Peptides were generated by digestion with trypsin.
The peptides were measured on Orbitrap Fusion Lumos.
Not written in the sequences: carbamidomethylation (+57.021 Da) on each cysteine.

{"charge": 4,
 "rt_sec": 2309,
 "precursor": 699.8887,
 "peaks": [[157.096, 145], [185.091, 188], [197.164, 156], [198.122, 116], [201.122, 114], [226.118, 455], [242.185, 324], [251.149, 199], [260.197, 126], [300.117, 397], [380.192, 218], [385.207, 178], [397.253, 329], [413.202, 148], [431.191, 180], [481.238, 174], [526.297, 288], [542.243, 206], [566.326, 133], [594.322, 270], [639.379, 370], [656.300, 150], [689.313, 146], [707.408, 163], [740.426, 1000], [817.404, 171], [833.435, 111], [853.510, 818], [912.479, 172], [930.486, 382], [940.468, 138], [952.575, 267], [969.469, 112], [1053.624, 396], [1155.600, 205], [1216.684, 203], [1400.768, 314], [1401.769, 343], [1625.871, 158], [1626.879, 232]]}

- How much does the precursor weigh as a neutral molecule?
  Using (m/z − 1.00728) × 4, the mass is 2795.526 Da.

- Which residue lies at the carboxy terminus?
  Lysine [K].

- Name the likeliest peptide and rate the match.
  IKPSDIEFKLPQPSYTVITLEHLK
Probability: 99%

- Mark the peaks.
  y2: 260.197
y3: 397.253
y4: 526.297
y5: 639.379
y6: 740.426
y7: 853.510
y8: 952.575
y9: 1053.624
y10: 1216.684
y12: 1400.768
y14: 1625.871
b2: 242.185
b8: 930.486
b8-H2O: 912.479
internal-PS-CO: 157.096
internal-PS: 185.091
internal-PQ-CO: 198.122
internal-TV: 201.122
internal-PQ: 226.118
internal-HL: 251.149
internal-PSD: 300.117
internal-LEH: 380.192
internal-PSDI: 413.202
internal-TLEH: 481.238
internal-PSDIE: 542.243
internal-PSDIEF: 689.313
y12 isotope: 1401.769
y14 isotope: 1626.879

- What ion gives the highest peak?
  m/z: 740.426 | Ion: y6 | Description: the last 6 residues (TLEHLK), charge 1+

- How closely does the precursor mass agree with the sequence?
  The theoretical value, m/z 699.8941, yields a relative error of -7.7 ppm.